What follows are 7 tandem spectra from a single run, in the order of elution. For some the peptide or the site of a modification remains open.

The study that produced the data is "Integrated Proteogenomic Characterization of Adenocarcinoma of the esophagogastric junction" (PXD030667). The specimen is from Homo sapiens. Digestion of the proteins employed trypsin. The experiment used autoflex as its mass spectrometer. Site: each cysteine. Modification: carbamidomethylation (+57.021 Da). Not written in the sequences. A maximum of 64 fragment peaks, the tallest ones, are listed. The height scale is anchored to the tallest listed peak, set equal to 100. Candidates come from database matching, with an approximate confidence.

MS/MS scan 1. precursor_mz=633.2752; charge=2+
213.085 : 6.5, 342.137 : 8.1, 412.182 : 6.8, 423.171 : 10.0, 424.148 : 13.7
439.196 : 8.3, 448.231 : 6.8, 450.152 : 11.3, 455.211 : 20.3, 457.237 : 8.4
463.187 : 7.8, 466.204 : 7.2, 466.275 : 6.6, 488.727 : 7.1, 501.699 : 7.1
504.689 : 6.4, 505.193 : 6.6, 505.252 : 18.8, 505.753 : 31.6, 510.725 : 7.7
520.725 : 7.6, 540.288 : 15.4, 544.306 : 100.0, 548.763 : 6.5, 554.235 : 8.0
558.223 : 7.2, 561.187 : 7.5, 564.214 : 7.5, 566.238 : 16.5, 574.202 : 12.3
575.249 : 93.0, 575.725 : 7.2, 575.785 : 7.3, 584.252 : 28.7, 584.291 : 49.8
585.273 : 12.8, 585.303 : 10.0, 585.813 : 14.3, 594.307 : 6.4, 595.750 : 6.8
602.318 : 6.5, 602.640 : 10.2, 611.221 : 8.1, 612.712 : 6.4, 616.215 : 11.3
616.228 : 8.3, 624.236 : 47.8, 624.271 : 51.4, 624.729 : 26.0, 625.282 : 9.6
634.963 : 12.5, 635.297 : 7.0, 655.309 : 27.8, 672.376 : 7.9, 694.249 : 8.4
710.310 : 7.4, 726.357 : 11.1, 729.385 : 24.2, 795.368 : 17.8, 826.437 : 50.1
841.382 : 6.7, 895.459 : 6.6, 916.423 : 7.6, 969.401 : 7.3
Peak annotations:
544.306 → y5+
729.385 → y7+ +GQ
826.437 → y8+ +P
895.459 → y9-H3PO4+
448.231 → y9-H3PO4++
505.252 → y10-H3PO4++
342.137 → b4-H3PO4+
439.196 → b5-H3PO4+
584.291 → precursor-H3PO4++
624.271 → precursor-H2O++
Hits:
- ASNS[+79.9663]PGQPNSVK (98%)
Taxon: Homo sapiens; Precursor neutral mass: 1264.536 Da; Residues whose order the peaks leave open: A1-S4, G6-Q7, P8-K12

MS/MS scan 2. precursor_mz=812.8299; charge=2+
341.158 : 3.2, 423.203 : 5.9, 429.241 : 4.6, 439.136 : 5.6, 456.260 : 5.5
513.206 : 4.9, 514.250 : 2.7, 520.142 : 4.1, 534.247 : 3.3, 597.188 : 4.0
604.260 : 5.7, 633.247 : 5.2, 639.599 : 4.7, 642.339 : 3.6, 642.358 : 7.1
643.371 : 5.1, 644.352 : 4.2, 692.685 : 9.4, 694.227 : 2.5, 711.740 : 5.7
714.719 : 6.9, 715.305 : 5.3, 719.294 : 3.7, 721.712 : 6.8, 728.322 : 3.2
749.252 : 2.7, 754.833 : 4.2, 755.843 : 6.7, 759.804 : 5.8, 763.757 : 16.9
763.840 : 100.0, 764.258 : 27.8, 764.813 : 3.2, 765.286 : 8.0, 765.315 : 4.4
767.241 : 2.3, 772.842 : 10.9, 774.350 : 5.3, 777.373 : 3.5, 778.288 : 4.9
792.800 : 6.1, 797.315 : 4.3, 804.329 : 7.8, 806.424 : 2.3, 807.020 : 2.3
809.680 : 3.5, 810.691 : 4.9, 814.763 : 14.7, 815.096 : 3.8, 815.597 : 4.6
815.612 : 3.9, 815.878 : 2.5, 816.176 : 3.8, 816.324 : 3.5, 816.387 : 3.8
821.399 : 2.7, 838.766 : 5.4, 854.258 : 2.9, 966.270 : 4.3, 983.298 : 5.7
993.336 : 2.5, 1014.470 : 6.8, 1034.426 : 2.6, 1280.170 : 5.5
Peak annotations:
642.358 → y5+
1014.470 → y8+ +ENE
439.136 → b3+ +RDS[+79.9663]
854.258 → b7+
983.298 → b8+ +E
341.158 → b3-H3PO4+
513.206 → b5-H3PO4+
966.270 → b8-NH3+
763.840 → precursor-H3PO4++
Hits:
- RDS[+79.9663]GDENEPIQER (40%)
- none of these (60%)
Precursor neutral mass: 1623.645 Da

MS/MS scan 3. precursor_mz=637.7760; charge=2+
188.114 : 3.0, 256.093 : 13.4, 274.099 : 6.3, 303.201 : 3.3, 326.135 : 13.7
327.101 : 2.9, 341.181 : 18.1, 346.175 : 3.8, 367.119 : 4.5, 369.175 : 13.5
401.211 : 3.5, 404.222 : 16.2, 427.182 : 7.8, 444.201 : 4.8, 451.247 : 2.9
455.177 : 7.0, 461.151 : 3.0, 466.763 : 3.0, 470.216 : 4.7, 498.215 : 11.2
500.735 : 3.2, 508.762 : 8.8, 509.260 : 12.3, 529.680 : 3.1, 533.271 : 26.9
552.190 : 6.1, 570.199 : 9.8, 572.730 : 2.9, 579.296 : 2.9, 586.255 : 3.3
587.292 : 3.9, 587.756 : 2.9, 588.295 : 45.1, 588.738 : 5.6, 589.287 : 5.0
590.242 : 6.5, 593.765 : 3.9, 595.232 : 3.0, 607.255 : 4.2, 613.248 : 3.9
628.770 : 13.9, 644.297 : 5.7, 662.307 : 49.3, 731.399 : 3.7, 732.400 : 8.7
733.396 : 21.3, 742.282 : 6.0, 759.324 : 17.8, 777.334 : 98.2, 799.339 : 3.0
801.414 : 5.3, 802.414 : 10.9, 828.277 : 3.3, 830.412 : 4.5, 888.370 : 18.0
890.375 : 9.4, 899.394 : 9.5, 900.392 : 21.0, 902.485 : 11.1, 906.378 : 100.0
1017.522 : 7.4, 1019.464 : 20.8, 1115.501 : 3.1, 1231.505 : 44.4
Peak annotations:
404.222 → y4+
533.271 → y5+ +E
662.307 → y6+ +E
777.334 → y7+ +D
906.378 → y8+ +E
1019.464 → y9+ +L
256.093 → b3+ +AS[-18.0106]D
369.175 → b4+ +L
498.215 → b5+ +E
613.248 → b6+ +D
742.282 → b7+ +E
644.297 → y6-H2O+
759.324 → y7-H2O+
888.370 → y8-H2O+
595.232 → b6-H2O+
341.181 → a4+
628.770 → precursor-H2O++
427.182 → internal S[-18.0106]DLE
461.151 → internal DEES
Hits:
- AS[-18.0106]DLEDEESAAR (80%)
- ASD[-18.0106]LEDEESAAR (10%)
Same sequence; the site is what is uncertain.
Taxon: Homo sapiens; Precursor neutral mass: 1273.537 Da

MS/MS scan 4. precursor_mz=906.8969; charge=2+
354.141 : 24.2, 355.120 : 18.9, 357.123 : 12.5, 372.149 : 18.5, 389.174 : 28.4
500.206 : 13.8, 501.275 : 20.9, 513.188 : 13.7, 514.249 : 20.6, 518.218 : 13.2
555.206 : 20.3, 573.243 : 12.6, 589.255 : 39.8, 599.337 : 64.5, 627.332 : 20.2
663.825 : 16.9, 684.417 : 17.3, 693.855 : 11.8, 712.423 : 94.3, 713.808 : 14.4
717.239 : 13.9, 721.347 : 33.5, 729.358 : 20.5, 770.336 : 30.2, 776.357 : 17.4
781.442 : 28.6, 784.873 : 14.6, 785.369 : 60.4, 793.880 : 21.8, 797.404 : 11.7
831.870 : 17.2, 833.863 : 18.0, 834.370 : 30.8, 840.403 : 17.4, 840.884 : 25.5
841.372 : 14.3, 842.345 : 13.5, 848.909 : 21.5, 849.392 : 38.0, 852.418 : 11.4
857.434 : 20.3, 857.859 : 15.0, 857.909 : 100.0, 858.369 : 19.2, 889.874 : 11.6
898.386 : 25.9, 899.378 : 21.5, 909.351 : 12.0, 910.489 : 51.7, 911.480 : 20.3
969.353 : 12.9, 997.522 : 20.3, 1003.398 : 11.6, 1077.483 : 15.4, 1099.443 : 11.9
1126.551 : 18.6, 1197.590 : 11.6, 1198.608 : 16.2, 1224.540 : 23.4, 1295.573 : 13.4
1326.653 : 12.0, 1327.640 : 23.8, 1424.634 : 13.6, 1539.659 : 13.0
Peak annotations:
389.174 → y3+ +NQQ
518.218 → y4+ +E
589.255 → y5+ +A
599.337 → b5+
712.423 → b6+ +L
1224.540 → b10+
1295.573 → b11+ +A
833.863 → b14++ +ENQ
372.149 → y3-NH3+
500.206 → y4-H2O+
1003.398 → y9-H3PO4+
781.442 → b7-H3PO4+
910.489 → b8-H3PO4+
997.522 → b9-H3PO4+
1077.483 → b9-H2O+
1126.551 → b10-H3PO4+
1197.590 → b11-H3PO4+
1326.653 → b12-H3PO4+
663.825 → b12-H3PO4++
784.873 → b14-H3PO4++
857.909 → precursor-H3PO4++
898.386 → precursor-NH3++
834.370 → b14++ M+1
Hits:
- IKEEVLS[+79.9663]ESEAENQQ (95%)
Taxon: Homo sapiens; Precursor neutral mass: 1811.779 Da; Residues whose order the peaks leave open: I1-V5, S7-E10, N13-Q14

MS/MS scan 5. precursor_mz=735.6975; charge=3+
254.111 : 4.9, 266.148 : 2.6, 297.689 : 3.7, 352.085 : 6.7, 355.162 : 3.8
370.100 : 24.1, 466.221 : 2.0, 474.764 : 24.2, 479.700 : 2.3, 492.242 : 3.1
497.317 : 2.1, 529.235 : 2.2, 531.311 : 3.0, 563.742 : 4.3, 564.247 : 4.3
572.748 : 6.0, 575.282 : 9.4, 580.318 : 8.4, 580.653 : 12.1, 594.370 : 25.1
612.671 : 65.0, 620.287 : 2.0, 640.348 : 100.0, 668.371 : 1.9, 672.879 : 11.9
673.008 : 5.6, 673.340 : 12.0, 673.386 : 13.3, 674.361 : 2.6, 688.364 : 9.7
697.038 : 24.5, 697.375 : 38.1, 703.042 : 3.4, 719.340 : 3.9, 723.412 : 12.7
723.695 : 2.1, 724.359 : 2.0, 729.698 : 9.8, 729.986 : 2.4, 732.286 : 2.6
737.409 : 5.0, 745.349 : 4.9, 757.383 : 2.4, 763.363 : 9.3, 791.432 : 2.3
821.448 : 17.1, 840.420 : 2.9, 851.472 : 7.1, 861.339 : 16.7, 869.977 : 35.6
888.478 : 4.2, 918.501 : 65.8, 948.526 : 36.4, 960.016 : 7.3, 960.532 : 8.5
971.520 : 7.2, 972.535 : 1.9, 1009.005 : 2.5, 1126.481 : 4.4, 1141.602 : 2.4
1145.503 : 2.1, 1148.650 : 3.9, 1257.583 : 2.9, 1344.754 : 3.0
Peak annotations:
529.235 → y9++
572.748 → y10++ +S
1257.583 → y11+ +L
948.526 → b8+
1148.650 → b10+ +LS
1126.481 → y10-H2O+
563.742 → y10-H2O++
564.247 → y10-NH3++
620.287 → y11-H2O++
972.535 → y18-H3PO4++
703.042 → precursor-H3PO4+++
729.698 → precursor-H2O+++
Hits:
- YQVLLSLMLSS[+79.9663]QTKDQVTA (30%)
- YQVLLSLMLSSQTKDQVT[+79.9663]A (15%)
- YQVLLSLMLSSQT[+79.9663]KDQVTA (15%)
- none of these (40%)
Same sequence; the site is what is uncertain.
Precursor neutral mass: 2204.071 Da

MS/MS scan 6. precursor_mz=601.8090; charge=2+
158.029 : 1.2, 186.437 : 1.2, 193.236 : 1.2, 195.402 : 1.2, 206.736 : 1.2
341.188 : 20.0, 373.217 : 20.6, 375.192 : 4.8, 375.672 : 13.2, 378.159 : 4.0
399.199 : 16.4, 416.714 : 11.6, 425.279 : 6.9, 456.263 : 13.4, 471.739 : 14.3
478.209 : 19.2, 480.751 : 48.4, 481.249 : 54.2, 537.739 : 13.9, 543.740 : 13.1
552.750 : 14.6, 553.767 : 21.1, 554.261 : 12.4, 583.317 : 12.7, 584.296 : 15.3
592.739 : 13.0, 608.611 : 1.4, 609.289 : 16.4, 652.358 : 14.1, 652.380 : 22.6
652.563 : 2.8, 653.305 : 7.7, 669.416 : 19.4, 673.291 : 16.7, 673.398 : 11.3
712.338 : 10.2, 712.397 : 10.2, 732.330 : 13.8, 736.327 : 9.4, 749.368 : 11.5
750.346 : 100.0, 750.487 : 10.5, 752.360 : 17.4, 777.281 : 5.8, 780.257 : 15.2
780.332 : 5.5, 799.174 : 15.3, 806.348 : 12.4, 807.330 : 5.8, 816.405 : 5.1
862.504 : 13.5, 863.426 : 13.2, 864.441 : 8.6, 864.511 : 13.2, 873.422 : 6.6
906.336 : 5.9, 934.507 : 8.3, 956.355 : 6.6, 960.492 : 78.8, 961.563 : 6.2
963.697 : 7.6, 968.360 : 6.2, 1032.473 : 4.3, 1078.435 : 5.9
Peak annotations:
373.217 → y3+ +PTR
653.305 → y5+ +VT[+79.9663]
750.346 → y6+ +P
863.426 → y7+ +L
960.492 → y8+ +P
480.751 → y8++
456.263 → y4-H3PO4+
652.380 → y6-H3PO4+
732.330 → y6-H2O+
862.504 → y8-H3PO4+
471.739 → y8-H2O++
481.249 → y8++ M+1
Hits:
- IEPLPVT[+79.9663]PTR (98%)
Taxon: Homo sapiens; Precursor neutral mass: 1201.603 Da; Residues whose order the peaks leave open: I1-E2, V6-T7, P8-R10

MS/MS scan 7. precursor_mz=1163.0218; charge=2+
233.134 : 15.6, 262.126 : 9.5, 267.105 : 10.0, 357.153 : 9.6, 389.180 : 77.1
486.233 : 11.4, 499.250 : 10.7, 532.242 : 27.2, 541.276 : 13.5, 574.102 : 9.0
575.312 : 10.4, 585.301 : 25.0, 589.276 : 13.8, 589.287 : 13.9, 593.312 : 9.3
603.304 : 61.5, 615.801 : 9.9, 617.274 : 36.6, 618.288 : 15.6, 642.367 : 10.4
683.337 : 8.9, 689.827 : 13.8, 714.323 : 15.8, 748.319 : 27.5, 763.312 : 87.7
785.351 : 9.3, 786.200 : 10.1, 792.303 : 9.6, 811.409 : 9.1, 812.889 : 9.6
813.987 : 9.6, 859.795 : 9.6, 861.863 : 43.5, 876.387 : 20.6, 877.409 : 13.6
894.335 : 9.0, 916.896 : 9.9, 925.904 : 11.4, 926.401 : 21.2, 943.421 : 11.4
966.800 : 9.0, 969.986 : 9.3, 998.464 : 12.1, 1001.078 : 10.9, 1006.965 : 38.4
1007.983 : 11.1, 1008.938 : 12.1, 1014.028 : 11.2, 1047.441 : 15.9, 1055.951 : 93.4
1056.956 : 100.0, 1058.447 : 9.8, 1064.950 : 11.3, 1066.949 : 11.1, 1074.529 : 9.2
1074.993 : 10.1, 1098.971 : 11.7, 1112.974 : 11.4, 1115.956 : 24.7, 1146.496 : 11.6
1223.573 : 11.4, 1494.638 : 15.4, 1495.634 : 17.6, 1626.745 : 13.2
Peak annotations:
532.242 → y5+
763.312 → y7+ +CA
876.387 → y8+ +I
1494.638 → y14+
861.863 → y16++ +PM
925.904 → y17++ +Q
1055.951 → y19++ +PY
603.304 → b5+
812.889 → y16-H3PO4++
916.896 → y17-H2O++
1006.965 → y19-H3PO4++
1047.441 → y19-NH3++
585.301 → b5-H2O+
683.337 → b6-NH3+
575.312 → a5+
389.180 → internal PYQ
486.233 → internal PYQP
541.276 → internal PVICA
617.274 → internal PYQPM
714.323 → internal PYQPMP
926.401 → y17++ M+1
1495.634 → y14+ M+1
Hits:
- TIPYQPMPASS[+79.9663]PVICAGGQDR (70%)
- TIPYQPMPAS[+79.9663]SPVICAGGQDR (15%)
Same sequence; the site is what is uncertain.
Taxon: Homo sapiens; Precursor neutral mass: 2324.029 Da